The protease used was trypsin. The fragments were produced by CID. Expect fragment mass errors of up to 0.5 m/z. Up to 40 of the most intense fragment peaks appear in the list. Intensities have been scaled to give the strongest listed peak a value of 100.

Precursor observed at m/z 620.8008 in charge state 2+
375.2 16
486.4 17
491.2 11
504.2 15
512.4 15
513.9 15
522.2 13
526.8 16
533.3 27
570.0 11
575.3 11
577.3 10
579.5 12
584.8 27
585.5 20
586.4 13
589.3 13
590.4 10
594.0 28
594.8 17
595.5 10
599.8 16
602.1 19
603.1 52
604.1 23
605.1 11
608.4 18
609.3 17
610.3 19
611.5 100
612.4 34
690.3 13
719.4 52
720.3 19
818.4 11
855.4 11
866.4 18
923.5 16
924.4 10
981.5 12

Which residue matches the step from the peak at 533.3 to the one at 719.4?
They sit 186.1 apart, and that matches tryptophan (W) (residue mass 186.1).

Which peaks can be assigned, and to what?
533.3: y5
719.4: y6
923.5: y8
526.8: y9++
577.3: y10++
522.2: b5
504.2: b5-H2O
690.3: b6-H2O
375.2: b4 or y3
866.4: b8 or y7
611.5: precursor-H2O++
720.3: y6 isotope
924.4: y8 isotope

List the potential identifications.
- STEGFWSATVR, confident, 99%

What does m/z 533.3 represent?
m/z 533.3 is due to y5, that is, the last 5 residues (SATVR), charge 1+.

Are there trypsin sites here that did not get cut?
Count: 0.

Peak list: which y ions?
y5, y6, y8, y9 and y10.

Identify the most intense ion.
m/z 611.5: precursor-H2O++, the whole peptide after loss of water.